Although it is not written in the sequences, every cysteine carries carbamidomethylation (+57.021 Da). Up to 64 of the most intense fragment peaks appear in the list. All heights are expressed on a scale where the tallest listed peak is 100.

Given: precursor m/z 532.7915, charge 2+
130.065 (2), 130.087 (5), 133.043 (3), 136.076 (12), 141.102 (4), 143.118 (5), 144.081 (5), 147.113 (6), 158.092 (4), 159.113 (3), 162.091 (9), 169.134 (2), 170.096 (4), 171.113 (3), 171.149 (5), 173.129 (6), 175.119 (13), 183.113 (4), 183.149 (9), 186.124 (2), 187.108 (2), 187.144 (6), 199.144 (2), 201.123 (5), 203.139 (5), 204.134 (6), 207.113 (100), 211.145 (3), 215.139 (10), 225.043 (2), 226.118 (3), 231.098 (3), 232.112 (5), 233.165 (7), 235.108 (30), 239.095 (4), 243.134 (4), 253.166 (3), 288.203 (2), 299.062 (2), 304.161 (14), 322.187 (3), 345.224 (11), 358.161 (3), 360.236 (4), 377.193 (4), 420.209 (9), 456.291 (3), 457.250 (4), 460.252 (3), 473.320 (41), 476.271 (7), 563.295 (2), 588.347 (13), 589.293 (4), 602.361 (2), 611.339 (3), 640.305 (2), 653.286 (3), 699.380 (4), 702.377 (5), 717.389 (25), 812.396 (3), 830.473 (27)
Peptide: SFLEDLRGK
Certainty: 0.99
Modifications: none | Elemental formula: C47H77N13O15 | Calculated monoisotopic mass: 1063.5662 Da | Precursor error: +2.1 ppm | Cleavages seen: 7 of 8 | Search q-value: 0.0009 | Specificity: one end was not made by the enzyme
Annotation:
y1	147.113
y2	204.134
y3	360.236
y4	473.320
y5	588.347
y6	717.389
y7	830.473
b2	235.108
y1-NH3	130.087
y2-H2O	186.124
y2-NH3	187.108
y4-NH3	456.291
y6-H2O	699.380
a2	207.113
internal LE-CO	215.139
internal LE	243.134
internal LED	358.161

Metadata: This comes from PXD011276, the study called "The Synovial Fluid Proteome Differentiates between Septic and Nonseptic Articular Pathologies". The sample was taken from Equus caballus. Recorded for this sample: material: synovial fluid; health: osteoarthritis; extract: ProteoMiner low-abundance protein enrichment, on-bead tryptic digest. Digestion protease: trypsin. What were the spectra measured on? Q Exactive.